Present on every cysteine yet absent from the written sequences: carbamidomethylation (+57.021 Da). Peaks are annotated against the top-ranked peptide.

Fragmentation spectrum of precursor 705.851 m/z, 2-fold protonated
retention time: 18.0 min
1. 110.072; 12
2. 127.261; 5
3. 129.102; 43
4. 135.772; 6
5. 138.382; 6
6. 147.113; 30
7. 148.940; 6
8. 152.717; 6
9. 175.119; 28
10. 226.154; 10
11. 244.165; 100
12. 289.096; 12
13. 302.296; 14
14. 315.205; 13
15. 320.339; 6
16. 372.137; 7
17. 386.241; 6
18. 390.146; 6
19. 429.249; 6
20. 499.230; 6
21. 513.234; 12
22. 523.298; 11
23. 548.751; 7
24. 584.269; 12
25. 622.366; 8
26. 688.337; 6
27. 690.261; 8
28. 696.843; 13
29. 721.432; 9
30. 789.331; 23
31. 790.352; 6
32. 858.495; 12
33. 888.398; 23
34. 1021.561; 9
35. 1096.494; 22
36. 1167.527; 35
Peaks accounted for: 147.113 is y(1) +K, 244.165 is y(2) +P, 315.205 is y(3) +A, 386.241 is y(4) +A, 523.298 is y(5) +H, 622.366 is y(6) +V, 721.432 is y(7) +V, 858.495 is y(8) +H, 1021.561 is y(9) +Y, 289.096 is b(3) +CGA, 390.146 is b(4) +T, 690.261 is b(6) +YH, 789.331 is b(7) +V, 888.398 is b(8) +V, 513.234 is b(9)++ +H, 1096.494 is b(10) +A, 548.751 is b(10)++, 1167.527 is b(11) +A, 584.269 is b(11)++, 129.102 is y(1)-H2O, 226.154 is y(2)-H2O, 372.137 is b(4)-H2O, 696.843 is precursor-H2O++, 110.072 is imm(H)
Suggested sequence: CGATYHVVHAAPK [99%]
Modifications: only the fixed ones | Calculated monoisotopic mass: 1409.6874 Da | Share of listed intensity explained: 81% | Backbone bonds with an ion: 10 of 12 | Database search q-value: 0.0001 | Order taken from the database: C1-A3

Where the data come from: Protein digestion was performed with trypsin.